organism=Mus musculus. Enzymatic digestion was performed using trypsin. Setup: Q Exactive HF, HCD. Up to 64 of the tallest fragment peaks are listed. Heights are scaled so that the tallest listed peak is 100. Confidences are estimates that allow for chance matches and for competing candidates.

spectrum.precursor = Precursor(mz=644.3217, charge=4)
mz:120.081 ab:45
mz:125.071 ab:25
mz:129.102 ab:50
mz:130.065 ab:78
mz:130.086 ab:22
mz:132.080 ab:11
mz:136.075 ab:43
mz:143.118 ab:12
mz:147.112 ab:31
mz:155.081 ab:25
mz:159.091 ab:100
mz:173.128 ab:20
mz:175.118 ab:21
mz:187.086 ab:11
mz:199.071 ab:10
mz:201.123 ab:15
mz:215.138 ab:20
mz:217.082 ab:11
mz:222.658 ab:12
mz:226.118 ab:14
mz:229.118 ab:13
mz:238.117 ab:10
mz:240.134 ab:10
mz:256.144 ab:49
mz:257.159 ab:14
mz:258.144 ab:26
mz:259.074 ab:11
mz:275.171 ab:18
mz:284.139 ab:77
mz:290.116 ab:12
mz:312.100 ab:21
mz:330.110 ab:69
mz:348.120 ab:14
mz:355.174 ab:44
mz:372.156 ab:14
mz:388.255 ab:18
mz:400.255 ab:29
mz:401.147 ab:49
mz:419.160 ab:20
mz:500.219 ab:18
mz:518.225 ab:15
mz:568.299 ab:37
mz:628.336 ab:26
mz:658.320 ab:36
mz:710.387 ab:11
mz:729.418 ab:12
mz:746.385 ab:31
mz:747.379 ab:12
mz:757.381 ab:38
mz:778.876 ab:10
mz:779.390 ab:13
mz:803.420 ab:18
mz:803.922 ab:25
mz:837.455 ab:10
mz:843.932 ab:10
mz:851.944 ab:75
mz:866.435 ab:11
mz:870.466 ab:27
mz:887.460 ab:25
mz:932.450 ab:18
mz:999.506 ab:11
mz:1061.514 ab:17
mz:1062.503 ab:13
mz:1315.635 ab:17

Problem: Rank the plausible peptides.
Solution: ESMAVPWAPGENAVLRPEHDIQK (confidence 99%)

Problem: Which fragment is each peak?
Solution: 129.10 = y1-H2O+, 130.09 = y1-NH3+, 147.11 = y1+, 159.09 = W immonium, 199.07 = b2-H2O+, 217.08 = b2+, 226.12 = internal-APG, 257.16 = y2-H2O+, 258.14 = y2-NH3+, 275.17 = y2+, 290.12 = internal-SMA, 330.11 = b3-H2O+, 348.12 = b3+, 355.17 = internal-PWA, 388.26 = y3+, 401.15 = b4-H2O+, 419.16 = b4+, 500.22 = b5-H2O+, 518.23 = b5+, 568.30 = y15+++, 710.39 = y12++, 803.42 = y14++, 803.92 = y14++ iso1, 851.94 = y15++, 866.44 = y7+, 887.46 = y16++

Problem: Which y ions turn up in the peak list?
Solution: y1, y2, y3, y7, y12, y14, y15 and y16.

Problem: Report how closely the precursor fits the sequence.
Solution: Computed m/z 644.3247, giving -4.6 ppm error.